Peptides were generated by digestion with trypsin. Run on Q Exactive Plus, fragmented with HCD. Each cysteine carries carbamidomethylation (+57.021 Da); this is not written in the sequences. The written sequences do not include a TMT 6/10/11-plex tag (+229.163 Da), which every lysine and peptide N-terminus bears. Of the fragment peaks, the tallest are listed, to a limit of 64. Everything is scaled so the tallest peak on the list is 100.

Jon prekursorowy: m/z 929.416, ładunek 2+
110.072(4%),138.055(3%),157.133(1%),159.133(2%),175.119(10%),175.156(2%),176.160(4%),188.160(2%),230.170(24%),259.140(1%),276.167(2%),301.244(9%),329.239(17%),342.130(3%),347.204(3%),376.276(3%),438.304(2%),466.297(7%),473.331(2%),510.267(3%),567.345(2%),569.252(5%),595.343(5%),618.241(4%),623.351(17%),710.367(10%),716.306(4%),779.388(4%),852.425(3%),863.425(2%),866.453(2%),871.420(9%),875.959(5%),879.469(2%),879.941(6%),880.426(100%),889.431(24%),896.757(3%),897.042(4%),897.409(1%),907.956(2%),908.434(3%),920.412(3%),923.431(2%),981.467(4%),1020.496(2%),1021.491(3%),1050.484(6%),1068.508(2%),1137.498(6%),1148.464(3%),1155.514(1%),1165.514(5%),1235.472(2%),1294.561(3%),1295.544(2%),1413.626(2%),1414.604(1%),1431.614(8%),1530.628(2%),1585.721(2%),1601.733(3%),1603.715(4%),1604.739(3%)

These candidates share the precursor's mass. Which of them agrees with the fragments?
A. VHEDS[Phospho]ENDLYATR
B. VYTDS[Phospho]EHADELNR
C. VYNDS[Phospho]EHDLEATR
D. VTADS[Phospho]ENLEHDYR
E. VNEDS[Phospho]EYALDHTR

VHEDS[Phospho]ENDLYATR (A). Matched b and y ions: 14 for A, 2 for B, 4 for C, 2 for D and 3 for E.

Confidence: 99%
Explained peaks: prec-H3PO4++ 880.426, intact tag 230.170, b1 329.239, y5 623.351, b4 710.367, y1 175.119, a1 301.244, y12-H3PO4 1431.614, b2 466.297, y9-H3PO4 1050.484, b8-H3PO4 1137.498, y10-H3PO4 1165.514, b8-H3PO4++ 569.252, b3 595.343, Imm-H 110.072, y12-H3PO4++ 716.306, b8++ 618.241, y8 981.467, b5-H3PO4 779.388, y4 510.267, prec-H2O++ 920.412, y7 852.425, y11-H3PO4 1294.561, b6-H3PO4 908.434, y3 347.204, y9 1148.464, b12-H3PO4 1585.721, y2 276.167, a2 438.304, a3 567.345, b8 1235.472, y2-NH3 259.140